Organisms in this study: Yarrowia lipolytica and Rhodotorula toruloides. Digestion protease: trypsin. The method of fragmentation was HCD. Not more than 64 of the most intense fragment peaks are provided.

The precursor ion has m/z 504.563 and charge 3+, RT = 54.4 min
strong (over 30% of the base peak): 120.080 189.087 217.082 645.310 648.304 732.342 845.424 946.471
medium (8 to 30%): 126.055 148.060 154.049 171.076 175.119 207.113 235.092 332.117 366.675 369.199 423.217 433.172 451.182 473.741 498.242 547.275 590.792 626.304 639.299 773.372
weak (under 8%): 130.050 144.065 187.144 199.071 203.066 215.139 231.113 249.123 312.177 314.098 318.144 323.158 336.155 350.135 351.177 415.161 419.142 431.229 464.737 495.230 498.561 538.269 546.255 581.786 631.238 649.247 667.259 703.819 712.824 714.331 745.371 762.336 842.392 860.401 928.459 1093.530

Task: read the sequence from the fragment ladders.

The precursor is at m/z 504.563, its charge is 3+, and its neutral mass is 1510.667 Da.

For the y series, read from the C-terminus and start from water plus a proton (19.018):
y1 175.119: +156.101 = R
y2 312.177: +137.058 = H
y3 369.199: +57.022 = G
y4 498.242: +129.043 = E
y5 645.310: +147.068 = F
y6 732.342: +87.032 = S
y7 845.424: +113.082 = L/I
y8 946.471: +101.047 = T
Beyond the last y ion, up to the whole peptide (MH+): 565.20 = residues left unassigned

From the N-terminus, the b series, with one proton (1.007) as its origin:
b2 217.082: +216.075 = a mass that would fit D + T, or E + S
b4 419.142: +202.060 = a mass that would fit A + M, or D + S
b6 667.259: +248.117 = a mass that would fit F + T

From b 419.142, y 946.471 and the neutral mass: 147.07 = F

That gives [216.075 Da][202.060 Da]FTLSFEGHR; these steps do not settle the rest. Each L may be isoleucine.

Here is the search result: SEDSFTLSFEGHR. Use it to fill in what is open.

216.075 = SE (calculated 216.075)
202.060 = DS (calculated 202.059)
Calculated mass 1510.669 Da; observed 1510.667 Da.

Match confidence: almost certain, 99%
Peak labels:
immonium F 120.080
y1+ 175.119
int. TL-CO 187.144
a2+ 189.087
b2-H2O+ 199.071
int. DS 203.066
int. TL 215.139
b2+ 217.082
int. FT-H2O 231.113
int. FT 249.123
y2+ 312.177
b3-H2O+ 314.098
int. SFT-H2O 318.144
y5++ 323.158
int. SFT 336.155
int. DSF 350.135
y6++ 366.675
y3+ 369.199
b4+ 419.142
y7++ 423.217
int. DSFT 451.182
y8-H2O++ 464.737
y8++ 473.741
y4+ 498.242
p-H2O+++ 498.561
y9-H2O++ 538.269
y9++ 547.275
y10-H2O++ 581.786
y10++ 590.792
y11-H2O++ 639.299
y5+ 645.310
y11++ 648.304
b6-H2O+ 649.247
b6+ 667.259
y12-H2O++ 703.819
y12++ 712.824
y6-H2O+ 714.331
y6+ 732.342
b7-H2O+ 762.336
y7+ 845.424
y8-H2O+ 928.459
y8+ 946.471
Likely co-fragmented peptide: NVHFQFSE (2+), giving y1+ 148.060, y2+ 235.092, b3+ 351.177, b5+ 626.304, b6+ 773.372, b7+ 860.401